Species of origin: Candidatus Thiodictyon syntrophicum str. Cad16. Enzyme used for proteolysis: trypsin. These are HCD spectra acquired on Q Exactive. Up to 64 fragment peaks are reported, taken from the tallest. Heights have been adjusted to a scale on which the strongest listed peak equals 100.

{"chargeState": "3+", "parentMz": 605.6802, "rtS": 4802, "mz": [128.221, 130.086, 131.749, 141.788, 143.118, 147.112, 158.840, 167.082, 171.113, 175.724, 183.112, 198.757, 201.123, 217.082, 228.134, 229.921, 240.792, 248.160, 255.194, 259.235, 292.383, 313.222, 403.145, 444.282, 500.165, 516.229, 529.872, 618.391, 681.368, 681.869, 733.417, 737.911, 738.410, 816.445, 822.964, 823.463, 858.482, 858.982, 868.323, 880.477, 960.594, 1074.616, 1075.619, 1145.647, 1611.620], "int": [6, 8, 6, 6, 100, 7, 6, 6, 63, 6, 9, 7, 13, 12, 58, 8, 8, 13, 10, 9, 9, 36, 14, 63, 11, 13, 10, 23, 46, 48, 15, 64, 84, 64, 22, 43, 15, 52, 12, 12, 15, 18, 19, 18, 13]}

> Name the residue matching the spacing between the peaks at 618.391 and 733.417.
Between the peaks lies a gap of 115.026, matching aspartate (D), for which the residue mass is 115.027.

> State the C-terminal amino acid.
It is lysine (K).

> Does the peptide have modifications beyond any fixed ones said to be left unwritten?
Modifications to report: none.

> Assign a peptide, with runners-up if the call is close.
VAGIISEADLIDRLTTK
Assignment confidence: high

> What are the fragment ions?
[(130.086, "y1-17"), (143.118, "a2"), (147.112, "y1"), (171.113, "b2"), (183.112, "int. IS-18"), (201.123, "int. IS"), (217.082, "int. SE"), (228.134, "b3"), (248.160, "y2"), (403.145, "int. SEAD"), (444.282, "y4-18"), (618.391, "y5"), (681.368, "y12^2"), (681.869, "y12^2 isotope"), (733.417, "y6"), (737.911, "y13^2"), (738.410, "y13^2 isotope"), (822.964, "y15^2"), (858.482, "y16^2"), (1074.616, "y9"), (1075.619, "y9 isotope"), (1145.647, "y10")]

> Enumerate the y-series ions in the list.
y1, y2, y5, y6, y9, y10, y12, y13, y15 and y16.

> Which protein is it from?
CBS domain-containing protein (THSYN_20370, A0A2K8UC31), residues 125 to 141.

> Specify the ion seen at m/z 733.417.
m/z 733.417 corresponds to y6, i.e. the last 6 residues (DRLTTK), charge 1+.